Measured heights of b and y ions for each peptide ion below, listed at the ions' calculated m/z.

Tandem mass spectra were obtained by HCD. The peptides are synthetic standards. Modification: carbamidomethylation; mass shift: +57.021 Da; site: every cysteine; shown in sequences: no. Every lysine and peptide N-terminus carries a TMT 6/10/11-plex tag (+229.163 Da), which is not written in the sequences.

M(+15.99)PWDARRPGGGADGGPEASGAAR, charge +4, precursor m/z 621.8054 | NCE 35
```
175.119/60 [y1]
374.215/60 [y4]
377.206/20 [b1]
379.693/90 [y8^2+]
461.247/110 [y5]
532.284/150 [y6]
538.267/70 [b13^3+]
570.619/999 [y19^3+]
576.281/30 [b15^3+]
608.961/10 [y20^3+]
651.646/30 [b17^3+]
661.326/80 [y7]
675.325/10 [b18^3+]
703.339/30 [y22^3+]
723.343/10 [b20^3+]
741.856/10 [y17^2+]
758.379/60 [y8]
775.365/120 [b4]
815.401/30 [y9]
863.918/20 [b15^2+]
872.422/210 [y10]
987.449/10 [y11]
```

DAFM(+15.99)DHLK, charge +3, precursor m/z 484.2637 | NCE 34
```
313.713/438 [y3^2+]
345.197/96 [b1]
371.226/82 [y4^2+]
376.276/999 [y1]
416.234/164 [b2]
444.744/27 [y5^2+]
481.716/219 [b6^2+]
489.360/917 [y2]
538.258/27 [b7^2+]
553.797/27 [y7^2+]
563.303/219 [b3]
626.419/82 [y3]
710.338/41 [b4]
741.446/41 [y4]
825.365/96 [b5]
```

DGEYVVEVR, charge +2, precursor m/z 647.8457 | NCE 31
```
175.119/290 [y1]
274.187/999 [y2]
345.197/160 [b1]
502.298/20 [y4]
531.261/150 [b3]
601.367/30 [y5]
694.325/180 [b4]
764.430/110 [y6]
793.393/330 [b5]
892.461/270 [b6]
893.473/50 [y7]
950.494/200 [y8]
1021.504/839 [b7]
1120.572/160 [b8]
```

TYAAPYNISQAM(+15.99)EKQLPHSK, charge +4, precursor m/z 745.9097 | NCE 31
```
300.687/91 [y3^2+]
349.213/409 [y4^2+]
376.276/136 [y1]
463.308/227 [y2]
565.318/182 [b3]
600.367/136 [y3]
620.013/136 [y12^3+]
636.355/999 [b4]
648.414/91 [y7^2+]
657.708/45 [y13^3+]
697.419/818 [y4]
712.935/45 [y8^2+]
782.428/91 [y16^3+]
786.453/136 [y9^2+]
810.503/45 [y5]
821.971/227 [y10^2+]
886.000/136 [y11^2+]
896.472/227 [b6]
929.516/454 [y12^2+]
986.059/91 [y13^2+]
1010.514/500 [b7]
1043.080/91 [y14^2+]
1086.064/91 [b15^2+]
1123.599/136 [b8]
1124.612/91 [y15^2+]
1142.606/182 [b16^2+]
1210.631/45 [b9]
```

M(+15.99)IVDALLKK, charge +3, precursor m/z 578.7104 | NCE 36
```
367.270/70 [y2^2+]
376.276/180 [y1]
377.206/100 [b1]
423.812/100 [y3^2+]
480.355/70 [y4^2+]
490.290/40 [b2]
515.873/999 [y5^2+]
573.387/150 [y6^2+]
589.358/30 [b3]
622.921/220 [y7^2+]
679.463/290 [y8^2+]
704.385/140 [b4]
733.534/110 [y2]
775.422/40 [b5]
846.618/80 [y3]
888.506/30 [b6]
959.702/30 [y4]
1001.590/10 [b7]
1030.739/30 [y5]
1145.766/70 [y6]
1244.834/20 [y7]
```

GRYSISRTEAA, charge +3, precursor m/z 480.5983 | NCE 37
```
161.092/500 [y2]
222.150/740 [b2^2+]
287.192/92 [b1]
303.682/92 [b3^2+]
347.198/148 [b4^2+]
374.203/37 [y7^2+]
403.740/130 [b5^2+]
447.256/333 [b6^2+]
525.306/19 [b7^2+]
547.283/111 [y5]
575.830/37 [b8^2+]
577.302/37 [y10^2+]
634.315/999 [y6]
640.351/37 [b9^2+]
747.400/296 [y7]
834.432/296 [y8]
997.495/204 [y9]
```

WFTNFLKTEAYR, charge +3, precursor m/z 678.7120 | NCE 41
```
175.119/999 [y1]
338.182/110 [y2]
409.219/559 [y3]
416.250/689 [b1]
498.787/60 [y6^2+]
538.262/130 [y4]
555.329/60 [y7^2+]
563.318/360 [b2]
639.310/270 [y5]
664.366/330 [b3]
685.885/100 [y9^2+]
698.413/190 [b7^2+]
736.409/190 [y10^2+]
748.937/100 [b8^2+]
778.409/549 [b4]
809.943/370 [y11^2+]
813.458/280 [b9^2+]
848.977/110 [b10^2+]
925.477/330 [b5]
930.508/160 [b11^2+]
996.568/160 [y6]
1038.561/180 [b6]
1109.652/130 [y7]
1256.720/80 [y8]
1370.763/100 [y9]
1471.811/130 [y10]
1618.879/70 [y11]
```

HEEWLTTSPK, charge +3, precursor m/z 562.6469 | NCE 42
```
184.118/20 [b1^2+]
237.168/290 [y2^2+]
248.639/80 [b2^2+]
280.684/20 [y3^2+]
313.161/230 [b3^2+]
367.229/280 [b1]
376.276/490 [y1]
406.200/270 [b4^2+]
462.742/90 [b5^2+]
473.328/999 [y2]
496.272/270 [b2]
560.361/190 [y3]
607.306/10 [b8^2+]
625.314/719 [b3]
661.408/120 [y4]
762.456/90 [y5]
811.394/220 [b4]
924.478/30 [b5]
```

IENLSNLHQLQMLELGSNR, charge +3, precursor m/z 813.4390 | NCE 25
```
175.119/95 [y1]
433.215/190 [y4]
546.299/190 [y5]
575.825/523 [b8^2+]
639.854/999 [b9^2+]
675.342/190 [y6]
696.396/571 [b10^2+]
699.424/48 [b4]
713.367/285 [y12^2+]
760.425/571 [b11^2+]
769.909/48 [y13^2+]
786.456/48 [b5]
788.426/285 [y7]
825.945/285 [b12^2+]
826.930/95 [y14^2+]
882.487/190 [b13^2+]
900.499/190 [b6]
919.467/333 [y8]
947.009/190 [b14^2+]
1003.551/143 [b15^2+]
1013.583/380 [b7]
1047.525/380 [y9]
1048.531/190 [y18^2+]
1150.642/48 [b8]
1160.609/428 [y10]
1288.668/285 [y11]
1425.727/48 [y12]
```

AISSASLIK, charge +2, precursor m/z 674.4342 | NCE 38
```
301.207/999 [b1]
376.276/979 [y1]
414.291/559 [b2]
489.360/430 [y2]
501.323/260 [b3]
588.355/250 [b4]
602.444/190 [y3]
659.393/300 [b5]
689.476/310 [y4]
746.425/410 [b6]
760.513/160 [y5]
847.545/200 [y6]
859.509/330 [b7]
934.577/420 [y7]
972.593/240 [b8]
1047.661/210 [y8]
```

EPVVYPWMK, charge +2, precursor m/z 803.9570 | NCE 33
```
359.213/999 [b1]
376.276/240 [y1]
395.728/30 [y4^2+]
456.266/60 [b2]
477.259/20 [y5^2+]
507.316/150 [y2]
555.334/190 [b3]
624.854/30 [y8^2+]
654.402/340 [b4]
693.396/50 [y3]
790.448/789 [y4]
817.466/290 [b5]
914.518/10 [b6]
953.512/230 [y5]
1052.580/70 [y6]
1100.598/20 [b7]
1151.648/10 [y7]
1231.638/20 [b8]
1248.701/210 [y8]
```

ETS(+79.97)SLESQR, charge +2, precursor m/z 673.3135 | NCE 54
```
175.119/999 [y1]
303.178/100 [y2]
359.213/559 [b1]
390.210/290 [y3]
460.260/130 [b2]
519.252/20 [y4]
632.336/40 [y5]
```